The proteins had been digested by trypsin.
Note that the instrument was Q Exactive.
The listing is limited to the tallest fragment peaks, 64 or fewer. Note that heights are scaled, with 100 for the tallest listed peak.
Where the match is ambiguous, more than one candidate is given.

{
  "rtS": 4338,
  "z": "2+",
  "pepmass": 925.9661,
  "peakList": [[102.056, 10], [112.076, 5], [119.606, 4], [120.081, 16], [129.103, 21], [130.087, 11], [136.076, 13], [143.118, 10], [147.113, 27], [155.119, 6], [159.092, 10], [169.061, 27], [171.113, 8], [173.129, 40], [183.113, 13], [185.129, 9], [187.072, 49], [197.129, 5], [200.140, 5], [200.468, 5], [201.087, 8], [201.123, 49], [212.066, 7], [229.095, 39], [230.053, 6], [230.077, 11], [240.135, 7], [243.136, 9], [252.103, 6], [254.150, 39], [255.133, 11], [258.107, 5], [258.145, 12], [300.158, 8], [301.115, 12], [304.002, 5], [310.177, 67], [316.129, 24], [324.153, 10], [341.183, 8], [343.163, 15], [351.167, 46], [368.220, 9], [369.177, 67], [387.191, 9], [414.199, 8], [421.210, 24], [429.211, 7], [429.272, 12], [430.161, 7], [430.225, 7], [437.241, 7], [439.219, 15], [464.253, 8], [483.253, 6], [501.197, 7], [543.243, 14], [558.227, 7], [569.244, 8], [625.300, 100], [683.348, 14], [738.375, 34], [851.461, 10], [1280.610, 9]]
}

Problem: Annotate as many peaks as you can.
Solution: a1 at 102.06; y1-H2O at 129.10; y1-NH3 at 130.09; imm Y at 136.08; int GI-CO at 143.12; y1 at 147.11; imm W at 159.09; b2-H2O at 169.06; int GI at 171.11; int IS-CO at 173.13; int IS-H2O at 183.11; int LA at 185.13; b2 at 187.07; int AE at 201.09; int IS at 201.12; int ND at 230.08; int GIS-H2O at 240.14; int GIS at 258.15; b3 at 300.16; int AND at 301.12; y2 at 310.18; int WE at 316.13; int NDL at 343.16; b4-H2O at 369.18; b4 at 387.19; int ANDL at 414.20; y3-H2O at 421.21; int IWE at 429.21; int EAND at 430.16; y3 at 439.22; y4 at 625.30; y5 at 738.38; y6 at 851.46; y10 at 1280.61

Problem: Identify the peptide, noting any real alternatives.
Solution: {"EGISLAEANDLIWEYK": 0.99}

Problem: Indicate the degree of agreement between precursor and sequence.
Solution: By calculation the m/z is 925.9622, which means an error of +4.2 ppm.